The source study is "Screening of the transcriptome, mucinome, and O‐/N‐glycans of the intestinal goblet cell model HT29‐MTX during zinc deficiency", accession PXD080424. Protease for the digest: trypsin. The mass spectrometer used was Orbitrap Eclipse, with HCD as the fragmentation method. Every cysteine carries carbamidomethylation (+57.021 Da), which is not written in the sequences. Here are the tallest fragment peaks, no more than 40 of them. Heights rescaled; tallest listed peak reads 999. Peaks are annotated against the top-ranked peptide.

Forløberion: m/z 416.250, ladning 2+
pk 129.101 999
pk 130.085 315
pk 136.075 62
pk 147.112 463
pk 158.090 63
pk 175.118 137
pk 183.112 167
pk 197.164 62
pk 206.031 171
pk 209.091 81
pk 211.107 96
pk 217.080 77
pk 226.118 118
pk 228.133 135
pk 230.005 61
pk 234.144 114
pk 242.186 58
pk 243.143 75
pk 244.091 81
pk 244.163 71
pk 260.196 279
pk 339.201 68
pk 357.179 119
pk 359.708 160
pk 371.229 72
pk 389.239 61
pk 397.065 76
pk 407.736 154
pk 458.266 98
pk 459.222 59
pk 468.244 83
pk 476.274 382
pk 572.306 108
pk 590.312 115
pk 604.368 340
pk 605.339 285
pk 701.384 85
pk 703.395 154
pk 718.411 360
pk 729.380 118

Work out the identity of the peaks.
147.112: y1 +K, 260.196: y2 +L, 389.239: y3 +E, 476.274: y4 +S, 604.368: y5 +K, 718.411: y6 +N, 359.708: y6(2+), 228.133: b2 +LN, 572.306: b5 +KSE, 129.101: y1-H2O, 130.085: y1-NH3, 242.186: y2-H2O, 371.229: y3-H2O, 458.266: y4-H2O, 701.384: y6-NH3, 211.107: b2-NH3, 339.201: b3-NH3, 407.736: parent-NH3(2+), 217.080: internal SE, 243.143: internal NK, 459.222: internal NKSE

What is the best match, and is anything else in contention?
{"LNKSELK": 0.90}

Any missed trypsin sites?
1 altogether: after K3.

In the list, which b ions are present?
b2 and b5.

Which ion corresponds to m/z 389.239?
Peak at m/z 389.239, assigned y3: the last 3 residues (ELK), charge 1+.

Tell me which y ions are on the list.
y1, y2, y3, y4, y5 and y6.